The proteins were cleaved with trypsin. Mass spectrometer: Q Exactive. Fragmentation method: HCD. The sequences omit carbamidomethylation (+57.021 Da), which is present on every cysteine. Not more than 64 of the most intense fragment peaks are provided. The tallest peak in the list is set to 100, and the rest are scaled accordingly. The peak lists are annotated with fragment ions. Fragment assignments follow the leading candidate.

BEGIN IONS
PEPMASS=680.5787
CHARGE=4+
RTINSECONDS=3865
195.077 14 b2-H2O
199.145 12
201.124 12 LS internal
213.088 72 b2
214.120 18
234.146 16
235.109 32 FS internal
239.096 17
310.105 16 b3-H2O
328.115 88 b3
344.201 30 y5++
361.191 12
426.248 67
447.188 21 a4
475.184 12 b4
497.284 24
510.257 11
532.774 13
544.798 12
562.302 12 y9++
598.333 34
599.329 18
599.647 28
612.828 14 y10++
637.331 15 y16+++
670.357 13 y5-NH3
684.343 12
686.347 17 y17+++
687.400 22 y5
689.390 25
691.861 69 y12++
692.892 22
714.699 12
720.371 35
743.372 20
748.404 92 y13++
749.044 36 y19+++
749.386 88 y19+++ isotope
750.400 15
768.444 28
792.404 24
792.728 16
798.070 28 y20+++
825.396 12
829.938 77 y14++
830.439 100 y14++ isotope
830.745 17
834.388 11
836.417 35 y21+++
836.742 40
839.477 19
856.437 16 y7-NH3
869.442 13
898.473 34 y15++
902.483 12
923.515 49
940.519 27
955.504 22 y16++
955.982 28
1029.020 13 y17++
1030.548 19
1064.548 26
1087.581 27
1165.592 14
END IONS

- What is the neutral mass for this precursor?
  Result 2718.286 Da; calc: (m/z − 1.00728) × 4.

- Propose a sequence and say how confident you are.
  DPDFSTFNHYLSATHLADEINRR
Match confidence: 99%

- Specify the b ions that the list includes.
  b2, b3 and b4.